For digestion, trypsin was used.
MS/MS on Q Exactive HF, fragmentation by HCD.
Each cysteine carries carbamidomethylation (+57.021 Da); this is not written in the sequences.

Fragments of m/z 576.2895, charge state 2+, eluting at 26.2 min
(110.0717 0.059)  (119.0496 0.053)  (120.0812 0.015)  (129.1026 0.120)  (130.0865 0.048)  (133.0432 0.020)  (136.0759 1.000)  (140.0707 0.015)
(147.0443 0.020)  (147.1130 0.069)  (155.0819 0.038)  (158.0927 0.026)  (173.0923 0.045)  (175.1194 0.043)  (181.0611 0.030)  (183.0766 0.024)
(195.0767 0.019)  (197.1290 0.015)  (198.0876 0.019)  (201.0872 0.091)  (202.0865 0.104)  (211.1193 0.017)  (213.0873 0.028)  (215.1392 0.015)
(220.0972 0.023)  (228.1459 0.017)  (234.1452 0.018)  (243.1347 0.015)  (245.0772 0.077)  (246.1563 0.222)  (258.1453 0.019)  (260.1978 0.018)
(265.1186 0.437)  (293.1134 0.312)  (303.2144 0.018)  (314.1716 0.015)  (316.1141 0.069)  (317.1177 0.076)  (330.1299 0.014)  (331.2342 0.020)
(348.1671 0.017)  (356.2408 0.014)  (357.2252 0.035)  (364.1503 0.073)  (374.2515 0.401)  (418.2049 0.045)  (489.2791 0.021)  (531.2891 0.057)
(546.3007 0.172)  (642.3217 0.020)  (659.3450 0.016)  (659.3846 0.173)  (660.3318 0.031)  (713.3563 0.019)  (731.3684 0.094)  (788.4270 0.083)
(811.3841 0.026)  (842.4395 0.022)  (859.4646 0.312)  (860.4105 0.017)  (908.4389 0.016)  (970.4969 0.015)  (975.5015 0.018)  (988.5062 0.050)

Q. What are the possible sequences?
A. YEAELGDARK (prob. 99%)

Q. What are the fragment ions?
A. 129.10 is y1-H2O | 130.09 is y1-NH3 | 136.08 is immonium Y | 147.11 is y1 | 173.09 is int. EA-CO | 183.08 is int. EA-H2O | 201.09 is int. EA | 215.14 is int. EL-CO | 228.15 is int. AR | 243.13 is int. EL | 265.12 is a2 | 293.11 is b2 | 303.21 is y2 | 314.17 is int. AEL | 330.13 is int. EAE | 356.24 is y3-H2O | 357.23 is y3-NH3 | 364.15 is b3 | 374.25 is y3 | 489.28 is y4 | 546.30 is y5 | 659.38 is y6 | 788.43 is y7 | 842.44 is y8-NH3 | 859.46 is y8 | 970.50 is y9-H2O | 988.51 is y9

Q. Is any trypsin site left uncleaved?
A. The chain stayed uncut after R9, which makes 1.